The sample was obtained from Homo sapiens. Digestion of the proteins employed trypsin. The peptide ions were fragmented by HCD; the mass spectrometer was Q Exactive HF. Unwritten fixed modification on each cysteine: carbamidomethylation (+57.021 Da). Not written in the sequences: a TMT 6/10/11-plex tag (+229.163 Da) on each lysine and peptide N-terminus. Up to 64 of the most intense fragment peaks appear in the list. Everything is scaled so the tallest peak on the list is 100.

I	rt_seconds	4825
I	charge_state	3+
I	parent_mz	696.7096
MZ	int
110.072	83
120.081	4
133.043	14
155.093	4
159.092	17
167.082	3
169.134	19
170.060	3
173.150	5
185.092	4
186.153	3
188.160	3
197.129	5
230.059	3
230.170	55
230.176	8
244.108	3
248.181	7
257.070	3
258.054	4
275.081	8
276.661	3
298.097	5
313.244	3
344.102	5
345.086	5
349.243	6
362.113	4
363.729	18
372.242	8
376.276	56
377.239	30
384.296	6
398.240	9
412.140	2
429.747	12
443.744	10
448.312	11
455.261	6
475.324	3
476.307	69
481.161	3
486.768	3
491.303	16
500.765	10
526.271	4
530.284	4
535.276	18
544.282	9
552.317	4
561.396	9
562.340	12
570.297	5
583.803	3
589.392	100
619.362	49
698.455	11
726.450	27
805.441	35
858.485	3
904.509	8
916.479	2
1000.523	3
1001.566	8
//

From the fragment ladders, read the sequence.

A precursor at m/z 696.7096 with charge 3+ means a neutral mass of 2087.107 Da.

Stepping through the y ions from the C-terminus, beginning from water plus a proton (19.018):
y1 376.276: +357.258 = K(+229.16)
y2 491.303: +115.027 = D
y3 562.340: +71.037 = A
y4 619.362: +57.022 = G
y5 805.441: +186.079 = W
y6 904.509: +99.068 = V
y7 1001.566: +97.057 = P
Mass difference, last y ion to MH+: 1086.55 = a gap (residues unknown)

The b series goes from the N-terminus, and its starting value is a proton (1.007):
b1 377.239: +376.232 = F with the terminal +229.16
b2 476.307: +99.068 = V
b3 589.392: +113.085 = L/I
b4 726.450: +137.058 = H
b6 1000.523: +274.073 = perhaps C(+57.02) + N (order unknown)

From b 1000.523, y 1001.566 and the neutral mass: 87.03 = S

These steps get as far as FVLH{274.073}SPVWGADK, leaving the gaps open. Leu and Ile weigh the same, so both are written L.

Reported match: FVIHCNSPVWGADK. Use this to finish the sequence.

274.073 Da is C[Carbamidomethyl]N, whose residues add up to 274.074.
Peptide mass: 2087.103 Da (calculated).

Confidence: 0.99
Peaks accounted for:
m/z 376.28: y1+
m/z 491.30: y2+
m/z 562.34: y3+
m/z 619.36: y4+
m/z 805.44: y5+
m/z 904.51: y6+
m/z 1001.57: y7+
m/z 377.24: b1+
m/z 476.31: b2+
m/z 589.39: b3+
m/z 726.45: b4+
m/z 363.73: b4++
m/z 443.74: b5++
m/z 1000.52: b6+
m/z 500.77: b6++
m/z 544.28: b7++
m/z 535.28: b7-H2O++
m/z 583.80: b8-H2O++
m/z 349.24: a1+
m/z 448.31: a2+
m/z 561.40: a3+
m/z 698.46: a4+
m/z 167.08: int SP-H2O
m/z 169.13: int PV-CO
m/z 185.09: int SP
m/z 197.13: int PV
m/z 244.11: int WG
m/z 275.08: int CN
m/z 298.10: int HC
m/z 344.10: int CNS-H2O
m/z 362.11: int CNS
m/z 412.14: int HCN
m/z 110.07: H immonium
m/z 120.08: F immonium
m/z 133.04: C(cam) immonium
m/z 159.09: W immonium
m/z 230.17: tag ion